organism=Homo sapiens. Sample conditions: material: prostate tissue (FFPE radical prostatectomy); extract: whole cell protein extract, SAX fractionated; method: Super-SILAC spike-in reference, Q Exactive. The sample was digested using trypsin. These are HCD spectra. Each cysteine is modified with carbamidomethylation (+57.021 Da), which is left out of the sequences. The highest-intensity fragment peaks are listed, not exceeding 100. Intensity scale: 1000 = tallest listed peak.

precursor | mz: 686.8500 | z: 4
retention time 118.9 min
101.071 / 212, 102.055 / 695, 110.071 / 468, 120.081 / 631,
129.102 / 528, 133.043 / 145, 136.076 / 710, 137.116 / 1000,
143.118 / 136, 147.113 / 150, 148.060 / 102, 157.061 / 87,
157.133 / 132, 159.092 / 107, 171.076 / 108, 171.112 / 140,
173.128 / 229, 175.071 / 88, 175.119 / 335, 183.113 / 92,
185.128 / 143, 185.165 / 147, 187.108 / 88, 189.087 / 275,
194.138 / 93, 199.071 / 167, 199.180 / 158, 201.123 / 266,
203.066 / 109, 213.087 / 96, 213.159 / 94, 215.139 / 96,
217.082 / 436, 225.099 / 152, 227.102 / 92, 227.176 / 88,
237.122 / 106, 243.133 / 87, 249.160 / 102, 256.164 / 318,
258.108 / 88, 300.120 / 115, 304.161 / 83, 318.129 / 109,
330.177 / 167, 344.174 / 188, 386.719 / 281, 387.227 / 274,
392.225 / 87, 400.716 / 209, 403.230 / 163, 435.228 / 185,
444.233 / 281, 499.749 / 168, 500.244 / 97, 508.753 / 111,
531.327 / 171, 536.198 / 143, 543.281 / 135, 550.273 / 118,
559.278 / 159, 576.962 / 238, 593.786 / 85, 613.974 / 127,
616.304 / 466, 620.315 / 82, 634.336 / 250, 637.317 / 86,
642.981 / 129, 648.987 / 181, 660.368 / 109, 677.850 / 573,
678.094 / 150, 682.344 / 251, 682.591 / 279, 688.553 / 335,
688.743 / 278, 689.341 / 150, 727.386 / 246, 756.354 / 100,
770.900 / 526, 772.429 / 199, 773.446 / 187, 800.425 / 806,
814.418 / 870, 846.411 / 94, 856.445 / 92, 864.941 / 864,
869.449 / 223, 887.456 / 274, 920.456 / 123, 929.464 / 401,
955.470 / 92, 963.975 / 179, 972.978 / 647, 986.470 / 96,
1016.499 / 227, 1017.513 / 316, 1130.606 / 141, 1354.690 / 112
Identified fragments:
| m/z | ion |
|---|---|
| 175.119 | y1 |
| 304.161 | y2 |
| 403.230 | y3 |
| 531.327 | y4 |
| 660.368 | y5 |
| 773.446 | y6 |
| 387.227 | y6++ |
| 1017.513 | y8 |
| 1130.606 | y9 |
| 634.336 | y10++ |
| 1354.690 | y11 |
| 677.850 | y11++ |
| 727.386 | y12++ |
| 770.900 | y13++ |
| 814.418 | y14++ |
| 543.281 | y14+++ |
| 864.941 | y15++ |
| 576.962 | y15+++ |
| 929.464 | y16++ |
| 972.978 | y17++ |
| 648.987 | y17+++ |
| 201.123 | b2 |
| 616.304 | b6 |
| 344.174 | b7++ |
| 800.425 | b8 |
| 400.716 | b8++ |
| 887.456 | b9 |
| 444.233 | b9++ |
| 1016.499 | b10 |
| 508.753 | b10++ |
| 559.278 | b11++ |
| 986.470 | b19++ |
| 963.975 | y17-H2O++ |
| 183.113 | b2-H2O |
| 869.449 | b9-H2O |
| 435.228 | b9-H2O++ |
| 499.749 | b10-H2O++ |
| 500.244 | b10-NH3++ |
| 550.273 | b11-H2O++ |
| 593.786 | b12-H2O++ |
| 173.128 | a2 |
| 772.429 | a8 |
| 682.344 | p-H2O++++ |
| 682.591 | p-NH3++++ |
| 157.061 | int(SS-H2O) |
| 157.133 | int(AL-CO) |
| 171.076 | int(TS-H2O) |
| 175.071 | int(SS) |
| 185.128 | int(AL) |
| 187.108 | int(SV) |
| 189.087 | int(TS) |
| 199.071 | int(SE-H2O) |
| 203.066 | int(SD) |
| 215.139 | int(IE-CO) |
| 217.082 | int(SE) |
| 225.099 | int(SH) |
| 243.133 | int(IE) |
| 300.120 | int(SET-H2O) |
| 318.129 | int(SET) |
| 102.055 | immonium E |
| 110.071 | immonium H |
Hits:
- SLRGSDALSETSSVSHIEDLEKVER - high, 99%
Modifications: none
Elemental formula: C113H190N34O45
Precursor error: +3.1 ppm
Bonds covered: 19 of 24
Measured neutral mass: 2743.371 Da
Order not shown by the fragments: S1-L2, R3-D6, E18-D19